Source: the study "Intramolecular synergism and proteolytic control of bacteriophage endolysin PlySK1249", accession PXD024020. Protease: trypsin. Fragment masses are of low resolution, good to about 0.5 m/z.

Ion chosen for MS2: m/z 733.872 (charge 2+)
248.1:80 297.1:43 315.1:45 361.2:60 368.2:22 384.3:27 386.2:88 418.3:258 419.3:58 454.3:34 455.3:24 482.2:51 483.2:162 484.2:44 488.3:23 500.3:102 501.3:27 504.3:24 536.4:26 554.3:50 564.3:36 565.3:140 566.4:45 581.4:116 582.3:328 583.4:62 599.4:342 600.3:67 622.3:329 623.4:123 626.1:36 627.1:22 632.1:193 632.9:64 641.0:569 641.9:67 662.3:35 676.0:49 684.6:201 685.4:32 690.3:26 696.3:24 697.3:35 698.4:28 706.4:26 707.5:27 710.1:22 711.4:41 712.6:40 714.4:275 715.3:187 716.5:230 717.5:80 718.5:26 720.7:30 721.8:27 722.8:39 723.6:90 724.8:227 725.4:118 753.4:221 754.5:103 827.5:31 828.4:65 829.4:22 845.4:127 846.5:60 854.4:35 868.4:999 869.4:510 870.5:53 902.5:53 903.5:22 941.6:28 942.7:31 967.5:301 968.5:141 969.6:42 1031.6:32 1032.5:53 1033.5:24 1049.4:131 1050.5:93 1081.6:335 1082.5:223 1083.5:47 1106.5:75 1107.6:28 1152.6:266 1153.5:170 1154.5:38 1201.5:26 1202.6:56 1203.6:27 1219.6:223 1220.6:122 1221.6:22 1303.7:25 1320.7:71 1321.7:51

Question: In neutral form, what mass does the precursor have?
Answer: It is 1465.729 Da, since (m/z − 1.00728) × 2 gives that value.

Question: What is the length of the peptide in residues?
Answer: It contains 14 residues.

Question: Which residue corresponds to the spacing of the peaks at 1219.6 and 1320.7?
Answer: The spacing of 101.1 matches threonine (T), whose residue mass is 101.0.

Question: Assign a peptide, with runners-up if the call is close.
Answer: VSQANVDMGFGITK
Estimated probability: 99%

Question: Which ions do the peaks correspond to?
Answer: y2+ 248.1, b3-H2O+ 297.1, b3+ 315.1, y3+ 361.2, b4-H2O+ 368.2, b4+ 386.2, y4+ 418.3, y4+ isotope 419.3, b5-H2O+ 482.2, b5-NH3+ 483.2, b5-NH3+ isotope 484.2, b5+ 500.3, b5+ isotope 501.3, y5+ 565.3, y5+ isotope 566.4, b6-H2O+ 581.4, b6-NH3+ 582.3, b6-NH3+ isotope 583.4, b6+ 599.4, b6+ isotope 600.3, y6+ 622.3, y6+ isotope 623.4, y12++ 641.0, y13++ 684.6, b7-H2O+ 696.3, b7-NH3+ 697.3, b7+ 714.4, p-H2O++ 724.8, y7+ 753.4, y7+ isotope 754.5, b8-NH3+ 828.4, b8-NH3+ isotope 829.4, b8+ 845.4, b8+ isotope 846.5, y8+ 868.4, y8+ isotope 869.4, b9+ 902.5, b9+ isotope 903.5, y9+ 967.5, y9+ isotope 968.5, b10-NH3+ 1032.5, b10-NH3+ isotope 1033.5, b10+ 1049.4, b10+ isotope 1050.5, y10+ 1081.6, y10+ isotope 1082.5, b11+ 1106.5, b11+ isotope 1107.6, y11+ 1152.6, y11+ isotope 1153.5, b12-H2O+ 1201.5, b12-NH3+ 1202.6, b12-NH3+ isotope 1203.6, b12+ 1219.6, b12+ isotope 1220.6, b13+ 1320.7, b13+ isotope 1321.7

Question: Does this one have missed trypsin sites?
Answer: No site was missed.